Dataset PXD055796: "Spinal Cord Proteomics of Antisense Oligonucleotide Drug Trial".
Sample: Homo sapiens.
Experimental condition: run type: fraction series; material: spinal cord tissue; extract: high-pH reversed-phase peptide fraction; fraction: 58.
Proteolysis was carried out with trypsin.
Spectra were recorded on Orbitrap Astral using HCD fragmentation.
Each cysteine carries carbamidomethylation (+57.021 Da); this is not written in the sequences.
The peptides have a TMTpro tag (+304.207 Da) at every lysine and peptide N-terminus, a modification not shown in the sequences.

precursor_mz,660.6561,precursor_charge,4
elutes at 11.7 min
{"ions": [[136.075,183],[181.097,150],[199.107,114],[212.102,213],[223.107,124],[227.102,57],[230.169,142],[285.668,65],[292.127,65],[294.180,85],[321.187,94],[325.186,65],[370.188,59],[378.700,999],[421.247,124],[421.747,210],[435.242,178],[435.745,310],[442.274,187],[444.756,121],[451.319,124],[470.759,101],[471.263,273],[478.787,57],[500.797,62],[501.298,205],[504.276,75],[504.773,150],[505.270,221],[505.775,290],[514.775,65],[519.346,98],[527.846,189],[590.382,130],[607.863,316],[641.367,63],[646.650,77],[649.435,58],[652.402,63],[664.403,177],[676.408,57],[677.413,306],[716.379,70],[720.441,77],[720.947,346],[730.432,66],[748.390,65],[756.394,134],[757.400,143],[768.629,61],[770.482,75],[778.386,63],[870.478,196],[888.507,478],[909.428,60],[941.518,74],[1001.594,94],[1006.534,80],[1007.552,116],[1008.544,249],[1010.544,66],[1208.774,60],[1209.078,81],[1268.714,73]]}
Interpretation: TLASPNIVVILCGNKK (0.99)
Formula: C100[13C]21H210N24[15N]6O31S; Calculated monoisotopic mass: 2638.6026 Da; Precursor error: -2.8 ppm; Intensity explained: 25%; Backbone bonds with an ion: 11 of 15; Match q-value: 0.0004; Protein: Ras-related protein Rab-4B (RAB4B, P61018); Location: 108-123; Taxon: Homo sapiens; Measured neutral mass: 2638.595 Da; Order not shown by the fragments: T1-L2, P5-N6, G13-K15
Ions assigned:
* 451.319 = y1
* 527.846 = y4++
* 607.863 = y5++
* 664.403 = y6++
* 720.947 = y7++
* 770.482 = y8++
* 519.346 = b2
* 590.382 = b3
* 677.413 = b4
* 888.507 = b6
* 1001.594 = b7
* 325.186 = int. PNI